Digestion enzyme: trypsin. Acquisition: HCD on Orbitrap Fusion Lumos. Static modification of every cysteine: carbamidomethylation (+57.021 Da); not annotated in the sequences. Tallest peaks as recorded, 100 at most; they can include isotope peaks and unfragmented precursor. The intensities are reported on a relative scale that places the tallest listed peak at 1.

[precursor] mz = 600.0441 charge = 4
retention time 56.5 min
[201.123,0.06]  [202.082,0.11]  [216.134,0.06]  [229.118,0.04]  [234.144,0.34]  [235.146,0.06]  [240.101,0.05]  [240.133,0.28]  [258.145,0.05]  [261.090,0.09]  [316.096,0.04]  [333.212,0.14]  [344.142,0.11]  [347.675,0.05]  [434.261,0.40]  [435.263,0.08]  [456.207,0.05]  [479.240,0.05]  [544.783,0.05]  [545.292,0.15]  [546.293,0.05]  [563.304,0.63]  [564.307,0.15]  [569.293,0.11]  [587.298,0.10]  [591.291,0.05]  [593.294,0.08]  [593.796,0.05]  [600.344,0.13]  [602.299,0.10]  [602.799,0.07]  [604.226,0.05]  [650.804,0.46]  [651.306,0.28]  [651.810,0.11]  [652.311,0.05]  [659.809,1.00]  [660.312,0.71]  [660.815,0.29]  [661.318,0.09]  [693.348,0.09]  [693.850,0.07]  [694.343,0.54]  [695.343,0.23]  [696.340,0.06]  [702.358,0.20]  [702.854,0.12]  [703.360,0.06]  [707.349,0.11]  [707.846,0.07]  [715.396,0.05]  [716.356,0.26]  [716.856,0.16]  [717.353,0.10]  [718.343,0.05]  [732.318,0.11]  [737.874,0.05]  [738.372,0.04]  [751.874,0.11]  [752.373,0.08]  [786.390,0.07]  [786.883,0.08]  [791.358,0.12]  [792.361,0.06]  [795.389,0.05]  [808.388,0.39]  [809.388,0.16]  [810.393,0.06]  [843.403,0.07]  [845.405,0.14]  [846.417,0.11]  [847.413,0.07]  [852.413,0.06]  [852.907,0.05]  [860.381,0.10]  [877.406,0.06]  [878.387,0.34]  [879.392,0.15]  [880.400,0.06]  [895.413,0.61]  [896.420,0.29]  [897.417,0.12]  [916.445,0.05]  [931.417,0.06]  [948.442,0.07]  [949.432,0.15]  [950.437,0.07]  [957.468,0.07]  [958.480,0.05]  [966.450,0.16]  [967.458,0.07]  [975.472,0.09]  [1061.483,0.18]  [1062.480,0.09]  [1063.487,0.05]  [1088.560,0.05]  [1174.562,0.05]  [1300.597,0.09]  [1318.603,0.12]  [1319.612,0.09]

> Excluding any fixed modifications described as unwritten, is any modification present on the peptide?
No modification to report.

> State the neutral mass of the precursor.
Take the m/z, subtract 1.00728, multiply what remains by 4, and you get 2396.147 Da.

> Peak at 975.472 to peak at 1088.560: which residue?
The gap equals 113.088 and corresponds to leucine or isoleucine (L/I), which has a residue mass of 113.084.

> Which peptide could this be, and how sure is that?
1. EKSELKMEIDDLASNMETVSK, very high, 99%

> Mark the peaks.
234.144 y(2), 333.212 y(3), 434.261 y(4), 563.304 y(5), 694.343 y(6), 347.675 y(6)(2+), 808.388 y(7), 895.413 y(8), 966.450 y(9), 258.145 b(2), 587.298 b(5), 715.396 b(6), 975.472 b(8), 1088.560 b(9), 544.783 b(9)(2+), 602.299 b(10)(2+), 1318.603 b(11), 659.809 b(11)(2+), 716.356 b(12)(2+), 751.874 b(13)(2+), 795.389 b(14)(2+), 852.413 b(15)(2+), 216.134 y(2)-H2O, 545.292 y(5)-H2O, 791.358 y(7)-NH3, 877.406 y(8)-H2O, 878.387 y(8)-NH3, 948.442 y(9)-H2O, 949.432 y(9)-NH3, 1061.483 y(19)-H2O(2+), 240.133 b(2)-H2O, 456.207 b(4)-H2O, 569.293 b(5)-H2O, 957.468 b(8)-H2O, 479.240 b(8)-H2O(2+), 593.294 b(10)-H2O(2+), 1300.597 b(11)-H2O, 650.804 b(11)-H2O(2+), 707.349 b(12)-H2O(2+), 786.390 b(14)-H2O(2+), 786.883 b(14)-NH3(2+), 843.403 b(15)-H2O(2+), 201.123 int(TV), 202.082 int(SN), 229.118 int(ID), 261.090 int(ME), 344.142 int(IDD), 235.146 y(2) isotope, 435.263 y(4) isotope, 546.293 y(5)-H2O isotope, 564.307 y(5) isotope, 593.796 b(10)-H2O(2+) isotope, 602.799 b(10)(2+) isotope, 651.306 b(11)-H2O(2+) isotope, 651.810 b(11)-H2O(2+) 2nd isotope, 652.311 b(11)-H2O(2+) 3rd isotope, 660.312 b(11)(2+) isotope, 660.815 b(11)(2+) 2nd isotope, 661.318 b(11)(2+) 3rd isotope, 695.343 y(6) isotope, 696.340 y(6) 2nd isotope, 707.846 b(12)-H2O(2+) isotope, 716.856 b(12)(2+) isotope, 717.353 b(12)(2+) 2nd isotope, 752.373 b(13)(2+) isotope, 792.361 y(7)-NH3 isotope, 809.388 y(7) isotope, 810.393 y(7) 2nd isotope, 879.392 y(8)-NH3 isotope, 880.400 y(8)-NH3 2nd isotope, 896.420 y(8) isotope, 897.417 y(8) 2nd isotope, 950.437 y(9)-NH3 isotope, 967.458 y(9) isotope, 1319.612 b(11) isotope

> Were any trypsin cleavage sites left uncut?
The count is 2, after K2 and K6.

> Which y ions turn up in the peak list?
y2, y3, y4, y5, y6, y7, y8 and y9.

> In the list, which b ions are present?
b2, b5, b6, b8, b9, b10, b11, b12, b13, b14 and b15.